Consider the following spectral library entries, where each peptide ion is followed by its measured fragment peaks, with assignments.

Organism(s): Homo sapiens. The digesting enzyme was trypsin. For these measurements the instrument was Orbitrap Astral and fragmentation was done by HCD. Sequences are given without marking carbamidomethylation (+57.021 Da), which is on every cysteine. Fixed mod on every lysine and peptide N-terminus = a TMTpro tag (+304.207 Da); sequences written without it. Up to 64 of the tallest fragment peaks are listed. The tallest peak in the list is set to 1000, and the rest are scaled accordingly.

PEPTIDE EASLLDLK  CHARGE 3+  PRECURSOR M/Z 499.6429
{115.086, 27}|{169.132, 90}|{173.151, 37}|{179.168, 45}|{183.111, 31} (int(SL-H2O))|{199.179, 27}|{200.138, 50}|{201.122, 62} (int(SL))|{229.119, 140} (int(LD))|{230.170, 141}
{249.122, 29}|{250.143, 41}|{318.671, 60}|{322.700, 56}|{342.207, 63}|{353.206, 33}|{353.715, 35}|{409.749, 27}|{419.256, 82}|{434.256, 195} (b1)
{434.290, 73} (y1-NH3)|{450.318, 68}|{451.320, 1000} (y1)|{472.484, 72}|{501.286, 53}|{506.298, 29}|{523.806, 50}|{549.166, 48}|{562.313, 45}|{563.399, 63}
{564.327, 89} (a3)|{564.405, 203} (y2)|{567.323, 27}|{574.313, 567} (b3-H2O)|{592.325, 857} (b3)|{618.414, 74}|{635.368, 71}|{638.390, 31}|{648.361, 27}|{651.381, 29}
{653.359, 32}|{654.362, 195}|{659.398, 30}|{661.417, 53} (y3-H2O)|{663.363, 27}|{677.417, 83} (a4)|{679.429, 539} (y3)|{687.399, 146} (b4-H2O)|{705.411, 672} (b4)|{717.450, 33}
{749.400, 72}|{752.441, 33}|{770.315, 42}|{771.084, 59}|{818.493, 38} (b5)|{825.444, 30}|{853.774, 88}|{868.463, 65}|{890.503, 28}|{901.195, 147}
{933.522, 346} (b6)|{963.506, 48}|{1125.998, 103}|{1180.103, 239}
Estimated confidence: firm

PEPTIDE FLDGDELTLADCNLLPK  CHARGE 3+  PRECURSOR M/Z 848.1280
{110.071, 238}|{112.081, 92}|{120.081, 144} (imm(F))|{200.103, 108}|{201.124, 121}|{233.180, 85}|{276.064, 106}|{298.145, 105}|{305.213, 194} (tag ion)|{323.226, 200}
{347.178, 102}|{357.180, 89}|{388.289, 227}|{418.302, 143}|{451.320, 205} (y1)|{452.282, 118} (b1)|{491.242, 141}|{540.066, 87}|{548.373, 1000} (y2)|{565.372, 189} (b2)
{566.725, 86}|{589.114, 94}|{589.307, 88}|{643.389, 97}|{645.843, 123}|{649.171, 107}|{652.367, 101}|{661.454, 131} (y3)|{680.391, 211} (b3)|{685.361, 88}
{697.325, 110}|{721.715, 109}|{724.434, 83}|{725.236, 99}|{733.188, 104}|{733.401, 116}|{735.406, 103}|{790.441, 132}|{802.417, 96}|{810.406, 151}
{836.284, 174}|{838.302, 216}|{838.722, 504}|{852.438, 269} (b5)|{866.040, 106}|{869.942, 89}|{958.466, 118}|{980.492, 124} (y15-H2O^2)|{981.485, 378} (b6)|{1041.086, 95}
{1056.295, 88}|{1077.503, 179}|{1133.883, 103}|{1159.012, 104}|{1169.619, 110}|{1177.609, 247} (b8-H2O)|{1195.623, 204} (b8)|{1196.255, 153}|{1269.200, 111}|{1290.708, 91} (b9-H2O)
{1339.326, 109}|{1391.582, 97}|{1501.401, 109}|{1662.831, 112}
Estimated confidence: firm

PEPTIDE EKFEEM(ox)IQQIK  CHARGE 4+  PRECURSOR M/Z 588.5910
{120.080, 178} (imm(F))|{226.162, 177} (y1^2)|{229.119, 146}|{230.169, 165}|{243.134, 299}|{244.143, 138}|{305.214, 190} (tag ion)|{367.714, 143}|{372.734, 127}|{401.755, 229}
{424.578, 151}|{433.224, 143}|{433.785, 267} (b2^2)|{450.319, 164}|{451.319, 838} (y1)|{493.317, 139}|{507.316, 317} (b3^2)|{508.343, 953}|{515.784, 243}|{517.365, 178}
{519.310, 143}|{529.800, 131}|{532.633, 141}|{533.958, 135}|{543.796, 209}|{544.297, 656}|{548.954, 301}|{564.408, 500} (y2)|{565.817, 196}|{568.585, 179}
{571.836, 562} (b4^2)|{579.315, 454}|{581.327, 198}|{609.337, 131}|{613.824, 1000}|{622.833, 463}|{623.332, 926}|{628.371, 209}|{634.020, 221}|{636.355, 985} (b5^2)
{637.384, 625}|{657.361, 178}|{664.360, 344}|{670.363, 233}|{675.438, 132} (y3-NH3)|{679.885, 179}|{682.374, 253}|{683.373, 367}|{692.459, 149} (y3)|{709.374, 131}
{709.878, 559} (b6^2)|{720.418, 130}|{727.438, 251}|{730.699, 151}|{743.891, 462}|{744.393, 546}|{803.470, 178}|{813.444, 157}|{847.812, 232}|{861.418, 155}
{895.842, 171}|{896.464, 163}|{898.140, 295}|{898.500, 274}
Estimated confidence: firm